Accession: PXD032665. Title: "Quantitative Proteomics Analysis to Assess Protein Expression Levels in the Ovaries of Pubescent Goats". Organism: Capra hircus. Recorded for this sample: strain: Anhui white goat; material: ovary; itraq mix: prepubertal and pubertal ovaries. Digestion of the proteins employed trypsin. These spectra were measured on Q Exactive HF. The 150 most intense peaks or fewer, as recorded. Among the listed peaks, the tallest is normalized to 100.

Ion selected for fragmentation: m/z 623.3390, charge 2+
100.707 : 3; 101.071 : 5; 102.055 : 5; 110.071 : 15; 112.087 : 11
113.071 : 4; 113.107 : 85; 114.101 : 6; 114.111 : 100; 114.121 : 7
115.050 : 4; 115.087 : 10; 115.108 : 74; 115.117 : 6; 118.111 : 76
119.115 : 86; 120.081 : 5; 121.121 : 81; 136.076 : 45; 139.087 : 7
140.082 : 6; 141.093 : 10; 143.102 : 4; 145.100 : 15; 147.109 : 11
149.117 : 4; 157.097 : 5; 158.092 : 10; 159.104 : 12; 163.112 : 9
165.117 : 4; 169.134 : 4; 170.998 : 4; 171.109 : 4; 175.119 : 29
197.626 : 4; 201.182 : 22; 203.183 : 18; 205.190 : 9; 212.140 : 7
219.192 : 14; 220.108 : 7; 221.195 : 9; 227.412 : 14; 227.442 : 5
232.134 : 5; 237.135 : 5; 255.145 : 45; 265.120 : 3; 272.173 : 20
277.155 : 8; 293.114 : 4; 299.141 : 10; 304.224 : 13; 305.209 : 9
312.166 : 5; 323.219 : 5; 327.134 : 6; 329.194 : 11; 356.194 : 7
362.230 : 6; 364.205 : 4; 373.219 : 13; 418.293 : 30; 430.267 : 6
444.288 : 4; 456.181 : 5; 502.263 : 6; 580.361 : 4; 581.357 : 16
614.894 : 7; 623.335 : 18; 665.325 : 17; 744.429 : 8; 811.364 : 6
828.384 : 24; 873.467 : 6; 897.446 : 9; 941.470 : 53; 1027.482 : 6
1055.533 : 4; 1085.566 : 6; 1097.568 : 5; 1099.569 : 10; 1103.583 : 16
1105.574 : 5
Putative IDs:
* [+304.2054]-LYYETPR (prob. 99%)
Modified residues: an iTRAQ 8-plex tag on the N-terminus
Molecular formula: C51[13C]7H88N13[15N]O16
Monoisotopic mass: 1244.6708 Da
Backbone bonds with an ion: 6 of 6
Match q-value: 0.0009
Neutral mass: 1244.663 Da
Residues whose order the peaks leave open: none
Assigned peaks: 175.119 y1+, 272.173 y2+, 373.219 y3+, 502.263 y4+, 665.325 y5+, 828.384 y6+, 418.293 b1+, 581.357 b2+, 744.429 b3+, 873.467 b4+, 158.092 y1-NH3+, 255.145 y2-NH3+, 356.194 y3-NH3+, 811.364 y6-NH3+, 102.055 immonium E, 112.087 immonium R-NH3, 136.076 immonium Y, 113.107 reporter ion, 114.111 reporter ion, 114.121 reporter ion, 115.108 reporter ion, 115.117 reporter ion, 118.111 reporter ion, 119.115 reporter ion, 121.121 reporter ion